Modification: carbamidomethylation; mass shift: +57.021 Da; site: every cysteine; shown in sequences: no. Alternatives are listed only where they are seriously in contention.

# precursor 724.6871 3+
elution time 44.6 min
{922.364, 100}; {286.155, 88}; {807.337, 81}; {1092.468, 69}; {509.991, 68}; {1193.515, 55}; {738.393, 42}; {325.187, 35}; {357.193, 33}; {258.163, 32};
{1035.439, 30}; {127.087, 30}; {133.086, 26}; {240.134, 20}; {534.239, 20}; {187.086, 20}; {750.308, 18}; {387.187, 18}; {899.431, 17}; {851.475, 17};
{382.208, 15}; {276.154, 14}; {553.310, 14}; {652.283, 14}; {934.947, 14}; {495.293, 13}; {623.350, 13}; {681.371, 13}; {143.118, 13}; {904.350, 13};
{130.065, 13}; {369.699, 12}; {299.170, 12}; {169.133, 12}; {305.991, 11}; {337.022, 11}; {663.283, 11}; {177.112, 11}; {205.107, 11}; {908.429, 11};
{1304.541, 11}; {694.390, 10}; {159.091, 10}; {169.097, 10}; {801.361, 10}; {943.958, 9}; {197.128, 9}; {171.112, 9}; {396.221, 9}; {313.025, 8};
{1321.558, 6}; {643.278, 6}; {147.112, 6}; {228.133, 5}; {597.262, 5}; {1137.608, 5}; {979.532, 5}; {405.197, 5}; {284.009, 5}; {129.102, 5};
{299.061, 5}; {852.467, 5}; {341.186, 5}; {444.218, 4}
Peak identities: 147.112 is y1 +K, 276.154 is y2 +E, 405.197 is y3 +E, 534.239 is y4 +E, 663.283 is y5 +E, 750.308 is y6 +S, 807.337 is y7 +G, 922.364 is y8 +D, 1035.439 is y9 +L, 1092.468 is y10 +G, 1193.515 is y11 +T, 597.262 is y11 2+, 1321.558 is y12 +Q, 908.429 is y17 2+, 943.958 is y18 2+ +A, 286.155 is b2 +VW, 357.193 is b3 +A, 553.310 is b5 +PV, 681.371 is b6 +Q, 738.393 is b7 +G, 851.475 is b8 +L, 979.532 is b9 +Q, 1137.608 is b11 +TG, 129.102 is y1-H2O, 387.187 is y3-H2O, 904.350 is y8-H2O, 1304.541 is y12-NH3, 652.283 is y12-H2O 2+, 801.361 is y15-H2O 2+, 899.431 is y17-H2O 2+, 934.947 is y18-H2O 2+, 258.163 is a2, 143.118 is internal GL-CO, 169.097 is internal AP, 169.133 is internal PV-CO, 171.112 is internal GL, 197.128 is internal PV, 228.133 is internal VQ, 299.170 is internal QGL, 325.187 is internal PVQ, 382.208 is internal PVQG, 396.221 is internal APVQ, 495.293 is internal PVQGL, 623.350 is internal PVQGLQ, 159.091 is immonium W
Suggested sequence: VWAPVQGLQTGLDGSEEEEK
Conf.: 99%
PTMs: none
Elemental formula: C94H146N24O35
Monoisotopic mass: 2171.0382 Da
Backbone bonds with an ion: 17 of 19
Source protein: Zinc finger protein 35 (ZNF35, P13682)

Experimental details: Biological source: Homo sapiens. Proteins were subjected to digestion with trypsin. Fragmentation | HCD.